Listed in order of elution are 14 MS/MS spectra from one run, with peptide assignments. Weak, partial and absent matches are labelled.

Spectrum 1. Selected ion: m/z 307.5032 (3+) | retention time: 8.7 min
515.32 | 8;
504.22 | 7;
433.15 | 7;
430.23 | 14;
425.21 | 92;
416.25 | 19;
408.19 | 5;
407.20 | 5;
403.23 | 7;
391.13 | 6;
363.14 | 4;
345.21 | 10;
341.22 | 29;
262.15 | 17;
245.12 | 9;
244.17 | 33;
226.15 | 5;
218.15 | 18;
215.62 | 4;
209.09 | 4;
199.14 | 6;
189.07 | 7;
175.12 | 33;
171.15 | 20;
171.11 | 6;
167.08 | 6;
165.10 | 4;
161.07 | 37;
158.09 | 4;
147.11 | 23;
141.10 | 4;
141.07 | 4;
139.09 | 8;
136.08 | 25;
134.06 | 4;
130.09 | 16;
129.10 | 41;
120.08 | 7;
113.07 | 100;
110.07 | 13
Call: NTNHLPPK
Assignment confidence: good
Calculated mass: 919.4876 Da
Share of listed intensity explained: 25%
Peaks accounted for:
ion	m/z
H immonium	110.07
y1-H2O	129.10
y1-NH3	130.09
y1	147.11
y3++	171.11
y2-H2O	226.15
y2	244.17
y3	341.22

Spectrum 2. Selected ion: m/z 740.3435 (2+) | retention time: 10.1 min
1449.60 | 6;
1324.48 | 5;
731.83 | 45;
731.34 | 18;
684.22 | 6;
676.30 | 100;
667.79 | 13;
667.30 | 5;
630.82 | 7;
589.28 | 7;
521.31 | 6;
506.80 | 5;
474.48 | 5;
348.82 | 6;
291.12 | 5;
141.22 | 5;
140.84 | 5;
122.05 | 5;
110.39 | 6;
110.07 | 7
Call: RFEENEEGGERK
Assignment confidence: tentative
Peaks accounted for:
ion	m/z
b11++	667.30
b5	676.30
p-H2O++	731.34
p-NH3++	731.83

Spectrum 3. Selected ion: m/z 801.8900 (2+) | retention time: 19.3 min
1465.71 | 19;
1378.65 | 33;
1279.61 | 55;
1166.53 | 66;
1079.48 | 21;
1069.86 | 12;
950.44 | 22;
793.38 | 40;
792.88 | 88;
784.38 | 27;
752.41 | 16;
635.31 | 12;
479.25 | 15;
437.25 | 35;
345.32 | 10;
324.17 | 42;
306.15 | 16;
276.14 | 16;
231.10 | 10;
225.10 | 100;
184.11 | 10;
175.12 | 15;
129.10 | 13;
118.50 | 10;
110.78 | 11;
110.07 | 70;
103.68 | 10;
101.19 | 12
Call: HSVISEGNAQTSSSAK
Assignment confidence: good
Calculated mass: 1601.7645 Da
Share of listed intensity explained: 74%
Protein match: Auxin transport protein BIG (AXG93_4324s1370, A0A176VZX8)
Peaks accounted for:
ion	m/z
H immonium	110.07
y1-H2O	129.10
b2	225.10
b3-H2O	306.15
b3	324.17
b4	437.25
y5	479.25
b6-H2O	635.31
p-H2O++	792.88
p-NH3++	793.38
y10	950.44
y12	1166.53
y13	1279.61
y15	1465.71

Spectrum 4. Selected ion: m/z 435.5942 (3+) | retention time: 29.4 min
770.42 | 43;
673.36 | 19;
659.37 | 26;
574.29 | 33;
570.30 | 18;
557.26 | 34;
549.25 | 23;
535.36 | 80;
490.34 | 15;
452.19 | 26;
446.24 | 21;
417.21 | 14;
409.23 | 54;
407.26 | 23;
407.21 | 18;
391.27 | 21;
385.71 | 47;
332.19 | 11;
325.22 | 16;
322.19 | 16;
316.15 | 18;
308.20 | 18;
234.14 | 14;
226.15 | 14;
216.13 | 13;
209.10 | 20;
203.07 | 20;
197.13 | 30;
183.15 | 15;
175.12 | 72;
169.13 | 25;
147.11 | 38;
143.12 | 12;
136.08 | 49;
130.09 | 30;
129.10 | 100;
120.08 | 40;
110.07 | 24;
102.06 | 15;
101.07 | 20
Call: KPPIVPVQNGQK
Assignment confidence: firm
Calculated mass: 1303.7612 Da
Share of listed intensity explained: 46%
Peaks accounted for:
ion	m/z
Q immonium	101.07
y1-H2O	129.10
y1-NH3	130.09
y1	147.11
b2	226.15
b6-NH3++	308.20
y3	332.19
y7++	385.71
internal PPIV	407.26
y4	446.24
b5	535.36
y5-NH3	557.26
y5	574.29
y6	673.36
y7	770.42

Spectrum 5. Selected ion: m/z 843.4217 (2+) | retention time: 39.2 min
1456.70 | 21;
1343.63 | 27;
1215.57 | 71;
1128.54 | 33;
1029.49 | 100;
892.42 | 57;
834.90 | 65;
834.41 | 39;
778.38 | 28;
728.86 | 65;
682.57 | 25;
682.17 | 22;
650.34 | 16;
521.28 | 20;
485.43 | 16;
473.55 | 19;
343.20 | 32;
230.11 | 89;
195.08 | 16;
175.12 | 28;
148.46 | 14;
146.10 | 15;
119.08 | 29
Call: TQLQSVHNQEAQFR
Assignment confidence: firm
Calculated mass: 1684.8281 Da
Share of listed intensity explained: 81%
Protein match: Protein CASP (AXG93_2278s1520, A0A176WI88)
Peaks accounted for:
ion	m/z
y1	175.12
b2	230.11
b3	343.20
y4	521.28
y5	650.34
y12++	728.86
y6	778.38
p-H2O++	834.41
p-NH3++	834.90
y7	892.42
y8	1029.49
y9	1128.54
y10	1215.57
y11	1343.63
y12	1456.70

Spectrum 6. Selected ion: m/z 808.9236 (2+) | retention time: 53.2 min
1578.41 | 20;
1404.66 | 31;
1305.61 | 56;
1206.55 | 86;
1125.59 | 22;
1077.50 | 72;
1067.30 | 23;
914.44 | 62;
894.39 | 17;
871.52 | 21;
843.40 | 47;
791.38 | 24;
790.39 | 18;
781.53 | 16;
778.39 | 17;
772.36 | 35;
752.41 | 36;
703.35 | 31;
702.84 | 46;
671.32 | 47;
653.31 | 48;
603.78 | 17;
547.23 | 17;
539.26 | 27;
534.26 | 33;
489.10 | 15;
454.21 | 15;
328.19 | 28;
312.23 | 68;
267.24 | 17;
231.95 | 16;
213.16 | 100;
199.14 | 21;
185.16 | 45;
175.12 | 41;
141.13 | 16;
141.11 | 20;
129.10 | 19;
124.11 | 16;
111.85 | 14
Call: LVVVEYAATHSANSR
Assignment confidence: firm
Calculated mass: 1615.8318 Da
Share of listed intensity explained: 69%
Peaks accounted for:
ion	m/z
y1	175.12
a2	185.16
internal VV	199.14
b2	213.16
b3	312.23
internal VVE	328.19
y5	534.26
y10++	539.26
y11++	603.78
y12++	653.31
y6	671.32
y13++	702.84
y7	772.36
y8	843.40
y9	914.44
y10	1077.50
y11	1206.55
y12	1305.61
y13	1404.66

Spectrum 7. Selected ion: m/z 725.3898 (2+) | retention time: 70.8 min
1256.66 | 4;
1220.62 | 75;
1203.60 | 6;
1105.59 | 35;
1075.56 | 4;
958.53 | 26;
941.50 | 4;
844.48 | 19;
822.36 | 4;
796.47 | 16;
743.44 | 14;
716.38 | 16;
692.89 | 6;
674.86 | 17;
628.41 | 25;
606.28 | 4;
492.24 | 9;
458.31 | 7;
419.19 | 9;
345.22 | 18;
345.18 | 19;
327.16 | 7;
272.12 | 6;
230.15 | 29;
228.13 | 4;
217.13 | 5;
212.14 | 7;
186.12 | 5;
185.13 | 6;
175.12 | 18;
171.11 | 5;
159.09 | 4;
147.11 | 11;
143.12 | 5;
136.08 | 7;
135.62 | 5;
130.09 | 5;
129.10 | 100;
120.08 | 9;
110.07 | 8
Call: TKDFNTDGLIGLR
Assignment confidence: firm
Calculated mass: 1448.7623 Da
Share of listed intensity explained: 62%
Protein match: Lipoxygenase (AXG93_2381s1250, A0A176VNA9)
Peaks accounted for:
ion	m/z
F immonium	120.08
internal GL-CO	143.12
internal GL	171.11
y1	175.12
b2-H2O	212.14
b2	230.15
b3-H2O	327.16
y3	345.22
y4	458.31
b4	492.24
b5	606.28
y6	628.41
y12++	674.86
p-H2O++	716.38
y7	743.44
b7	822.36
y8	844.48
y9-NH3	941.50
y9	958.53
y10	1105.59
y11-NH3	1203.60
y11	1220.62

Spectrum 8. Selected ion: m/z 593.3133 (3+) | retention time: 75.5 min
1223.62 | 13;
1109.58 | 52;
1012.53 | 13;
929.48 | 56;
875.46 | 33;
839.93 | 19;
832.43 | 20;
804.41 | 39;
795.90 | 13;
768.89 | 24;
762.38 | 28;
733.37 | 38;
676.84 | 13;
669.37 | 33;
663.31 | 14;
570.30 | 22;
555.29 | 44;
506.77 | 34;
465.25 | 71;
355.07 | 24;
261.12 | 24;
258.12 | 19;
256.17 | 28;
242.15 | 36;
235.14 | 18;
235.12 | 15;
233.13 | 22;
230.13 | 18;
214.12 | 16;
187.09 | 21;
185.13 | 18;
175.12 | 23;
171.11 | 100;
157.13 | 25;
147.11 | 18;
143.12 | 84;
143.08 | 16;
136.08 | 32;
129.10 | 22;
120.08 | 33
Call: VAAALENPHLVEMVER
Assignment confidence: firm
Calculated mass: 1776.9193 Da
Share of listed intensity explained: 62%
Peaks accounted for:
ion	m/z
internal AA	143.08
a2	143.12
internal AL-CO	157.13
b2	171.11
y1	175.12
internal AL	185.13
internal AAA	214.12
internal PH	235.12
b3	242.15
internal AAL	256.17
y8++	506.77
y9++	555.29
y5	663.31
y11++	676.84
y12++	733.37
y6	762.38
y13++	768.89
y14-NH3++	795.90
y14++	804.41
y15++	839.93
y7	875.46
y8	1012.53
y9	1109.58
y10	1223.62

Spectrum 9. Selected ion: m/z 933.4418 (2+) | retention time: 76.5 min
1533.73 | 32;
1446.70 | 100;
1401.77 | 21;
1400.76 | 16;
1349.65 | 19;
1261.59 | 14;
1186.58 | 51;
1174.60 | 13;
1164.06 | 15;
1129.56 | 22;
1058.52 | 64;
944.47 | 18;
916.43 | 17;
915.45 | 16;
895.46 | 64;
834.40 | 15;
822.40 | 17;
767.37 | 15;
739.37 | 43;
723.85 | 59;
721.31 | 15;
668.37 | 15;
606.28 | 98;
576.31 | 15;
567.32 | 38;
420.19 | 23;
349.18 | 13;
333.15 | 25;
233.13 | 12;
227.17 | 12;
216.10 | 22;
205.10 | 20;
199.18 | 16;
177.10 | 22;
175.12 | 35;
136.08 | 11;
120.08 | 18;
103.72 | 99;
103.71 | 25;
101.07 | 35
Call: GFQSPYGAYGVYTSAAAR
Assignment confidence: firm
Calculated mass: 1864.8744 Da
Share of listed intensity explained: 59%
Protein match: RRM domain-containing protein (AXG93_4009s1250, A0A176W292)
Peaks accounted for:
ion	m/z
Q immonium	101.07
F immonium	120.08
Y immonium	136.08
y1	175.12
a2	177.10
b2	205.10
internal QS	216.10
b3	333.15
b4	420.19
y6	576.31
y14++	723.85
y7	739.37
y15++	767.37
y16-H2O++	822.40
y9	895.46
y10	1058.52
y11	1129.56
y12	1186.58
y13	1349.65
y14	1446.70
y15	1533.73

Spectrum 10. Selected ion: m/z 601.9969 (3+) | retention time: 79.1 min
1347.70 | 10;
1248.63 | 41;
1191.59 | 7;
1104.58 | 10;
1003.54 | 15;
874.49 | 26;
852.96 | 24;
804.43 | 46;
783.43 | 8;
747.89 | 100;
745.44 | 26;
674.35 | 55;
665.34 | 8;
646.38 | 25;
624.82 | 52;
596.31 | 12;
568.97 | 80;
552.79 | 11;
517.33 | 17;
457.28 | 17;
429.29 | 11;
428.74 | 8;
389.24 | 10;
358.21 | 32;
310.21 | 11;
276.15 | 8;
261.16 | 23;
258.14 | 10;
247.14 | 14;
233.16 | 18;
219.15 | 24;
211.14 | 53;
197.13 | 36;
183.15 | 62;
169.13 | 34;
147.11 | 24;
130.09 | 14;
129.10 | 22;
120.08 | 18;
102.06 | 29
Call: VPLFVGSTEEVEKLEK
Assignment confidence: firm
Calculated mass: 1802.9666 Da
Share of listed intensity explained: 99%
Protein match: fructose-bisphosphatase (AXG93_2015s1180, A0A176W444)
Peaks accounted for:
ion	m/z
E immonium	102.06
F immonium	120.08
y1-H2O	129.10
y1-NH3	130.09
y1	147.11
a2	169.13
internal PL-CO	183.15
b2	197.13
internal PL	211.14
internal FV-CO	219.15
internal LF-CO	233.16
internal FV	247.14
y2-H2O	258.14
internal LF	261.16
y2	276.15
b3	310.21
internal PLF	358.21
y3	389.24
y7-H2O++	428.74
a4	429.29
b4	457.28
y4	517.33
y9++	552.79
y15+++	568.97
y10++	596.31
y11++	624.82
y5	646.38
y12-H2O++	665.34
y12++	674.35
y6	745.44
y13++	747.89
b8-H2O	783.43
y14++	804.43
y15++	852.96
y7	874.49
y8	1003.54
y9	1104.58
y11	1248.63
y12	1347.70

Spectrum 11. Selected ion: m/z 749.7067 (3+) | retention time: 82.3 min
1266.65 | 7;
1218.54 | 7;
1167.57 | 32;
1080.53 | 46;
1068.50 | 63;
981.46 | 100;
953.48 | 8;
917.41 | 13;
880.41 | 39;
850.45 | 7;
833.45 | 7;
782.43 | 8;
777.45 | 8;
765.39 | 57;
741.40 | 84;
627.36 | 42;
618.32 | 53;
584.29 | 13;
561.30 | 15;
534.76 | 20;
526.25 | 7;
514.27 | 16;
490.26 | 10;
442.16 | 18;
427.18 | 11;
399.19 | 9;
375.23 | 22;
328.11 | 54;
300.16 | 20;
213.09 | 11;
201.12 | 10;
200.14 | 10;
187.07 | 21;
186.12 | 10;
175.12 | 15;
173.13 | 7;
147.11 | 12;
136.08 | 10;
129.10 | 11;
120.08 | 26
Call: SRGNVINPDDVVTDFGADSLR
Assignment confidence: firm
Calculated mass: 2246.0927 Da
Share of listed intensity explained: 86%
Peaks accounted for:
ion	m/z
F immonium	120.08
internal VT-CO	173.13
y1	175.12
internal AD	187.07
internal VT	201.12
internal PD	213.09
internal PDD	328.11
y3	375.23
internal PDDV	427.18
internal NPDD	442.16
y4	490.26
b5	514.27
b10-NH3++	526.25
b10++	534.76
y5	561.30
b11++	584.29
y6	618.32
b6	627.36
b7	741.40
y7	765.39
y8	880.41
b9	953.48
y9	981.46
b10	1068.50
y10	1080.53
b11	1167.57
b12	1266.65

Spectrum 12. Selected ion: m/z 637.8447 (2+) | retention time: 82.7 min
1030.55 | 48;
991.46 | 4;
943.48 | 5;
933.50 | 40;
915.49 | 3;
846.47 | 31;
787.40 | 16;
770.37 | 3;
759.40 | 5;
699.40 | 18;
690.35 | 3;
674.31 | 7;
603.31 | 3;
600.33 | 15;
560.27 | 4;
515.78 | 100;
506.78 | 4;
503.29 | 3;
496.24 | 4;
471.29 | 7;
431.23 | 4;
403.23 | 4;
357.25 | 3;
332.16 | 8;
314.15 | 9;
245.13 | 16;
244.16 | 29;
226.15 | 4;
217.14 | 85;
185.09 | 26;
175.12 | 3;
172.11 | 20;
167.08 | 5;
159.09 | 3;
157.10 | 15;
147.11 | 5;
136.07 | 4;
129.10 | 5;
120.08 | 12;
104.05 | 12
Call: MLPSFVENLPK
Assignment confidence: firm
Calculated mass: 1273.6740 Da
Share of listed intensity explained: 86%
Peaks accounted for:
ion	m/z
M immonium	104.05
F immonium	120.08
y1-H2O	129.10
y1	147.11
internal PS-CO	157.10
internal PS-H2O	167.08
internal PS	185.09
a2	217.14
y2-H2O	226.15
y2	244.16
b2	245.13
internal PSF-H2O	314.15
internal PSF	332.16
y3	357.25
internal PSFV	431.23
y4	471.29
y9-H2O++	506.78
y9++	515.78
internal PSFVE	560.27
y5	600.33
internal PSFVEN	674.31
y6	699.40
y7	846.47
y8-H2O	915.49
y8	933.50
y9	1030.55

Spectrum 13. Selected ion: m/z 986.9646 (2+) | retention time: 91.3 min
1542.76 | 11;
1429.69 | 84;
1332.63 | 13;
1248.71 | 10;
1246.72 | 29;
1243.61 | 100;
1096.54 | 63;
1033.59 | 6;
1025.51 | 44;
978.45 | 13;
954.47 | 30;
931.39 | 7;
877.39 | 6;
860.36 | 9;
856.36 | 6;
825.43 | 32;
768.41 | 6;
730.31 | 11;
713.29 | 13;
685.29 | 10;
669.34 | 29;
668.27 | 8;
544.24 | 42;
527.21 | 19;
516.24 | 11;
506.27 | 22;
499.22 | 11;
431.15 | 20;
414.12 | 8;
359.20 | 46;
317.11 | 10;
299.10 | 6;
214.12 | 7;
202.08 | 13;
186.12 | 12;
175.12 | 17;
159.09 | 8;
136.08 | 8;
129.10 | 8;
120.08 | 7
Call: NSDNLWFAAEGVYFPSR
Assignment confidence: firm
Calculated mass: 1971.9115 Da
Share of listed intensity explained: 85%
Peaks accounted for:
ion	m/z
F immonium	120.08
Y immonium	136.08
W immonium	159.09
y1	175.12
b2	202.08
b3-H2O	299.10
b3	317.11
y3	359.20
b4-NH3	414.12
b4	431.15
y4	506.27
a5	516.24
b5-NH3	527.21
b5	544.24
y5	669.34
b6-NH3	713.29
b6	730.31
y6	768.41
y7	825.43
b7-NH3	860.36
b7	877.39
b8-NH3	931.39
y8	954.47
p-NH3++	978.45
y9	1025.51
y10	1096.54
y11	1243.61
y12	1429.69
y13	1542.76

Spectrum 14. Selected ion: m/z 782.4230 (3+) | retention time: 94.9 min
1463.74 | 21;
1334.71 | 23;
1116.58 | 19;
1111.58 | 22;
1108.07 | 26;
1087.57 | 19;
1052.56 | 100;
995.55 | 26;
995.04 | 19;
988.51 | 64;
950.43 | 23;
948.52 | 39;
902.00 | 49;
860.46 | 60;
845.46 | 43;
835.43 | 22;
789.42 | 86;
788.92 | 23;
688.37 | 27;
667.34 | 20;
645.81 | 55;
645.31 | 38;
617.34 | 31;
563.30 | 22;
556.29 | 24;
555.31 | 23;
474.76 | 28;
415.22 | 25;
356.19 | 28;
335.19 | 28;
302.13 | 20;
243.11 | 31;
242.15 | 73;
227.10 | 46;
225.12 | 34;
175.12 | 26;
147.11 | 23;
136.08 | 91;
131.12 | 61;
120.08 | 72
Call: IQDSVLLLEAMDKVNILDTSK
Assignment confidence: firm
Calculated mass: 2344.2560 Da
Share of listed intensity explained: 41%
Peaks accounted for:
ion	m/z
y1	147.11
b2-NH3	225.12
b2	242.15
internal DSV	302.13
y3	335.19
internal DSVL	415.22
y5	563.30
y14++	788.92
y15++	845.46
y16++	902.00
b17++	948.52
y18++	995.04
y18++ isotope	995.55
y19++	1052.56
y20-NH3++	1108.07
y20++	1116.58
y12	1334.71
y13	1463.74

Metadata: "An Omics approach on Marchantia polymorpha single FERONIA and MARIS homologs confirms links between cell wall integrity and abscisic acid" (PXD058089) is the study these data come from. Origin (species): Marchantia polymorpha. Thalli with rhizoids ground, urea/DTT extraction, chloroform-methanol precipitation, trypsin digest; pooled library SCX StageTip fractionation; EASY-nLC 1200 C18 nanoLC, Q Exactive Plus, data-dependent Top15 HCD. The sample: run type: fraction series; material: thallus with rhizoids; pooled conditions: Tak-1, Tak-2, Mpfer-1, Mpmri-1; extract: strong cation exchange fractionation; fraction: SCX fraction 8. Enzyme: trypsin. MS instrument: Q Exactive Plus | fragmentation: HCD.